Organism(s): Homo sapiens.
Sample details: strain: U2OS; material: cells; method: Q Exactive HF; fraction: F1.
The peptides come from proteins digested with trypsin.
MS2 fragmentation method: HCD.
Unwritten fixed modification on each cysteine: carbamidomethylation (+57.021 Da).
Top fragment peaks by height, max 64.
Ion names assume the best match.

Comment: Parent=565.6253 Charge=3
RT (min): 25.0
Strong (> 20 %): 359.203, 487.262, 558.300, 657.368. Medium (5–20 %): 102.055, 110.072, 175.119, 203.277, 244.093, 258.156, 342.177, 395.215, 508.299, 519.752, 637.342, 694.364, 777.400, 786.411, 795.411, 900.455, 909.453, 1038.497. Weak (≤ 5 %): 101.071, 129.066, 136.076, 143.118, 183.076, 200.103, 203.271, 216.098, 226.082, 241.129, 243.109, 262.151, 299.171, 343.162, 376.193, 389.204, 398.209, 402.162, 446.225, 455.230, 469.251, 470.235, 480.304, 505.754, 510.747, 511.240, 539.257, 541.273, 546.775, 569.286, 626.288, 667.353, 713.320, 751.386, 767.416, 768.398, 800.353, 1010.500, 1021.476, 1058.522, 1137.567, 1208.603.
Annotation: Imm-Q = 101.071; Imm-E = 102.055; Imm-H = 110.072; y1+ = 175.119; internal-AQ = 200.103; internal-TN = 216.098; internal-NE-H2O = 226.082; b2-NH3+ = 241.129; internal-NE = 244.093; b2+ = 258.156; y2+ = 262.151; internal-VAQ = 299.171; y3-NH3+ = 342.177; internal-NEV = 343.162; y3+ = 359.203; b7-H2O++ = 389.204; b3+ = 395.215; b7++ = 398.209; internal-EGTN = 402.162; b8-H2O++ = 446.225; b8++ = 455.230; y4-H2O+ = 469.251; y4-NH3+ = 470.235; a4+ = 480.304; y4+ = 487.262; b4+ = 508.299; b9-H2O++ = 510.747; b9-NH3++ = 511.240; b9++ = 519.752; y5-NH3+ = 541.273; y5+ = 558.300; b10++ = 569.286; b5+ = 637.342; y6+ = 657.368; b6+ = 694.364; a7+ = 767.416; y7-H2O+ = 768.398; b7-H2O+ = 777.400; y7+ = 786.411; b7+ = 795.411; y8+ = 900.455; b8+ = 909.453; a9+ = 1010.500; b9-NH3+ = 1021.476; b9+ = 1038.497; y10+ = 1058.522; b10+ = 1137.567; b11+ = 1208.603
Match: TRHLEGTNEVAQPSR (high)
Formula: C69H115N25O25; Monoisotopic mass: 1693.8496 Da; Bonds covered: 13 of 14; Organism: Homo sapiens; Order not fixed by the main ion series: T1-R2